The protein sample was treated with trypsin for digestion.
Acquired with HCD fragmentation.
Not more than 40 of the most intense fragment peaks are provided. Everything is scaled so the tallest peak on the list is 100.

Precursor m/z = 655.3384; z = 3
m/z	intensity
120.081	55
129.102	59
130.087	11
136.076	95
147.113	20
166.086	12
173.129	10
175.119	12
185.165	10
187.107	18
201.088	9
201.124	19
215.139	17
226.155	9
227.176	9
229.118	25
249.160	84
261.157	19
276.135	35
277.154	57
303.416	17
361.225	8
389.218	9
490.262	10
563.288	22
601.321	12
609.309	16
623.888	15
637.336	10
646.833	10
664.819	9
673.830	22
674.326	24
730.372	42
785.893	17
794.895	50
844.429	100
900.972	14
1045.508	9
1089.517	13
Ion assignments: 129.10 [y1-H2O]; 130.09 [y1-NH3]; 136.08 [imm(Y)]; 147.11 [y1]; 187.11 [y2-NH3]; 201.09 [int(EA)]; 201.12 [int(VE-CO)]; 229.12 [int(VE)]; 249.16 [a2]; 261.16 [y3]; 277.15 [b2]; 563.29 [y15^3]; 609.31 [y11^2]; 664.82 [y12-H2O^2]; 673.83 [y12^2]; 674.33 [y12^2 M+1]; 730.37 [y13^2]; 785.89 [y14-H2O^2]; 794.90 [y14^2]; 844.43 [y15^2]; 900.97 [y16^2]; 1089.52 [y10]
Hits: {"YLVEIEKDEEREAVGGK": 0.99}
PTMs: none
Precursor error: +1.8 ppm
Share of listed intensity explained: 73%
Bond coverage: 9 of 16
Residues the ladder does not order: D8-V14